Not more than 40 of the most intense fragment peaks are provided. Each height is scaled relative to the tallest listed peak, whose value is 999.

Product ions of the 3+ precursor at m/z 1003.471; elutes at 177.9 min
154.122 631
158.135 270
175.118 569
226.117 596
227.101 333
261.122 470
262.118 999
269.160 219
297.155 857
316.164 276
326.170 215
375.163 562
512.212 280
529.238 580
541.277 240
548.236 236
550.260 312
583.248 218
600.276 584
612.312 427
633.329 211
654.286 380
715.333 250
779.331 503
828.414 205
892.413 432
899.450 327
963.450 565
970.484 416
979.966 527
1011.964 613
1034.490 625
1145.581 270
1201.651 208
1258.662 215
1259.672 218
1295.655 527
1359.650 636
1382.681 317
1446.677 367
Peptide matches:
* (ac)-AFNPGAAPFAPGAGFM(ox)SPEVAAINDLM(ox)DR, strong
Calculated mass: 3007.3844 Da | Bond coverage: 13 of 28 | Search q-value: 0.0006 | Organism: Chlamydomonas reinhardtii | Stretches of unproven order: A1-F2, P4-G5, A7-A10, P11-M16, P18-V20, N24-D25, L26-D28
Peak assignments:
154.122 631 n/a
158.135 270 n/a
175.118 569 y1
226.117 596 int(PGA)
227.101 333 int(PE)
261.122 470 b2
262.118 999 int(FN)
269.160 219 n/a
297.155 857 int(PGAA)
316.164 276 int(APF)
326.170 215 int(PEV)
375.163 562 b3
512.212 280 b5-NH3
529.238 580 b5
541.277 240 int(PGAAPF)
548.236 236 n/a
550.260 312 y4
583.248 218 b6-NH3
600.276 584 b6
612.312 427 n/a
633.329 211 n/a
654.286 380 b7-NH3
715.333 250 y13-NH3++
779.331 503 y6
828.414 205 y7-CH4SO
892.413 432 y7
899.450 327 y8-CH4SO
963.450 565 y8
970.484 416 y9-CH4SO
979.966 527 y19-CH4SO++
1011.964 613 y19++
1034.490 625 y9
1145.581 270 n/a
1201.651 208 n/a
1258.662 215 n/a
1259.672 218 n/a
1295.655 527 y12-CH4SO
1359.650 636 y12
1382.681 317 y13-CH4SO
1446.677 367 y13

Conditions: Source species: Chlamydomonas reinhardtii. The study maps in vivo protease substrates of the two metacaspases (type I and type II) of the green alga Chlamydomonas reinhardtii under standard conditions and salt stress. Wild type and each metacaspase mutant were differentially labelled at protein N-termini, mixed 1:1, and N-terminal peptides enriched, giving four mixed samples (two mutants by two conditions). Experimental condition: material: cells; extract: N-terminal peptides enriched by strong cation exchange; mix: wild type (light label) and metacaspase mutant (heavy label). Cleavage enzyme: trypsin. Fragmentation: HCD; instrument: Q Exactive HF.